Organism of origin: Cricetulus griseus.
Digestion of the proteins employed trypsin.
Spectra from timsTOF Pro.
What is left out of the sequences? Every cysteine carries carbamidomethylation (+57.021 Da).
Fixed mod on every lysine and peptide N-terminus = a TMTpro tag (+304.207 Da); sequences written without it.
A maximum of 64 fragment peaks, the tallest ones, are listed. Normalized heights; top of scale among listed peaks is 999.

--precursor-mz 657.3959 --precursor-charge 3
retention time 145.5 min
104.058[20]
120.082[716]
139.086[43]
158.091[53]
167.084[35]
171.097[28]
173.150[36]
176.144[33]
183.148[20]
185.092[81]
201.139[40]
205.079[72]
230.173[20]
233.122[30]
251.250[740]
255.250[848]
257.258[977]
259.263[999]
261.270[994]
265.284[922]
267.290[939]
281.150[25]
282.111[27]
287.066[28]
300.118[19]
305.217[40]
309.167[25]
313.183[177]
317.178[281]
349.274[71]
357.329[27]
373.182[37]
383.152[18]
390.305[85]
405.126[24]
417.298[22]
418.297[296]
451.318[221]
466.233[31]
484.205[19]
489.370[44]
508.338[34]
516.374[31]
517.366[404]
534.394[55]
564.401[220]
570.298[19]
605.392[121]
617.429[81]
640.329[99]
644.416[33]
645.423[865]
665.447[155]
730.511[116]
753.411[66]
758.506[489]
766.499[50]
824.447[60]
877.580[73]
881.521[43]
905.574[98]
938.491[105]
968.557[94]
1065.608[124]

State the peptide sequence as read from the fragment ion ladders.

Taking the precursor at m/z 657.3959 with its charge of 3+, we get a neutral mass of 1969.166 Da.

Stepping through the y ions from the C-terminus, beginning from water plus a proton (19.018):
y1 451.318: +432.300 = K(+304.21)
y2 564.401: +113.083 = L/I
y3 665.447: +101.046 = T
y4 766.499: +101.052 = T
y5 881.521: +115.022 = D
y6 968.557: +87.036 = S
y7 1065.608: +97.051 = P
Subtract the last y ion from the whole peptide (MH+): 904.57 = a gap (residues unknown)

b series, reading in from the N-terminus, initial value a proton (1.007):
b1 418.297: +417.290 = L/I with the terminal +304.21
b2 517.366: +99.069 = V
b3 645.423: +128.057 = Q
b4 758.506: +113.083 = L/I
b5 905.574: +147.068 = F

Record: peptide LVQLFPSDTTLK, matched; mass 1969.175 Da, calculated. The steps do not tell L from I, so the letters chosen there are not shown by the ladders.

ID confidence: 0.99
Annotated peaks: [(451.318, "y_1 +K"), (564.401, "y_2 +L"), (665.447, "y_3 +T"), (766.499, "y_4 +T"), (881.521, "y_5 +D"), (968.557, "y_6 +S"), (1065.608, "y_7 +P"), (418.297, "b_1 +L"), (517.366, "b_2 +V"), (645.423, "b_3 +Q"), (758.506, "b_4 +L"), (905.574, "b_5 +F"), (390.305, "a_1"), (489.370, "a_2"), (617.429, "a_3"), (730.511, "a_4"), (877.580, "a_5"), (300.118, "int PSD"), (120.082, "imm F")]
Likely co-fragmented peptide: YGDLANWMIPGK (3+), giving y_2 508.338, y_3 605.392, b_4 753.411, b_5 824.447, b_6 938.491